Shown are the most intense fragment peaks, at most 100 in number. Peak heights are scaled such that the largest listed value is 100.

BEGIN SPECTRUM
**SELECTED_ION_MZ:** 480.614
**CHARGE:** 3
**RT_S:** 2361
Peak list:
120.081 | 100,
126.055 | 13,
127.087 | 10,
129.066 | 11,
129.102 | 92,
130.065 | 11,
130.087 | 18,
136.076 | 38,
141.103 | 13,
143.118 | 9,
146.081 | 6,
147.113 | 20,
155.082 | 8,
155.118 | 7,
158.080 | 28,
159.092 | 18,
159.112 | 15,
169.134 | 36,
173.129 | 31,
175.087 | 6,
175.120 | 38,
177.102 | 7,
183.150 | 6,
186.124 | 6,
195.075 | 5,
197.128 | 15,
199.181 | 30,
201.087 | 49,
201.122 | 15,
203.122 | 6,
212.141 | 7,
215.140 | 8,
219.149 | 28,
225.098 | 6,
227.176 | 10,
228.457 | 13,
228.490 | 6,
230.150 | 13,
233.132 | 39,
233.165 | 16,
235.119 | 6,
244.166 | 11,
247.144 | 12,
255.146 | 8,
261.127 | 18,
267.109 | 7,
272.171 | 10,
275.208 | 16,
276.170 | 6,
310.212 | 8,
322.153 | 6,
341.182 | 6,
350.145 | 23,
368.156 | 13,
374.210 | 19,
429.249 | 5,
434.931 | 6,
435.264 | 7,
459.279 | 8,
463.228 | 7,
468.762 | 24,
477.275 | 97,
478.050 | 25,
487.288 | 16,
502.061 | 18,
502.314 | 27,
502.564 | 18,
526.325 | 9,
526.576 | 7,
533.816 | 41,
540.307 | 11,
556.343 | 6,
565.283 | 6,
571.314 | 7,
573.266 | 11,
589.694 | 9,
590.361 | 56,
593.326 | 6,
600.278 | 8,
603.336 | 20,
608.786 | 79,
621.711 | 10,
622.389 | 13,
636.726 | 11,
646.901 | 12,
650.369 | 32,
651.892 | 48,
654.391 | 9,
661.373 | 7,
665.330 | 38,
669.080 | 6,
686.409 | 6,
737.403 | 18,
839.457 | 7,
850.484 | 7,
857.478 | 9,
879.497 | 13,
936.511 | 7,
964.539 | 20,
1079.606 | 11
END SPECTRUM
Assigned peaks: 477.28 -> y8(2+), 590.36 -> y10(2+), 533.82 -> y9(2+), 233.13 -> a2, 175.12 -> y1, 468.76 -> y8-NH3(2+), 603.34 -> y5, 374.21 -> b3, 261.13 -> b2, 197.13 -> b2-CH4SO, 646.90 -> y11(2+), 272.17 -> y2, 459.28 -> precursor-CH4SO(3+), 310.21 -> b3-CH4SO, 255.15 -> y2-NH3, 839.46 -> y7-NH3, 936.51 -> y8-NH3
Best match: M(ox)LLLPPRPPHPR, probability 0.99
Formula: C66H110N20O14S; Theoretical neutral mass: 1438.8231 Da; Source protein: Zinc finger protein 580 (ZNF580, Q9UK33); Protein positions: 1-12

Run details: Biological source: Homo sapiens. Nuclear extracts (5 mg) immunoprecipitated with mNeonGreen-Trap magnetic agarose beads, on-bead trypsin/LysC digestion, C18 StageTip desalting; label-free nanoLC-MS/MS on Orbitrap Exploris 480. The sample: strain: HEK-293T; material: nuclear extract; extract: mNeonGreen-Trap immunoprecipitation. Digestion: trypsin. The fragmentation method was HCD, and the measurements were made on Orbitrap Exploris 480.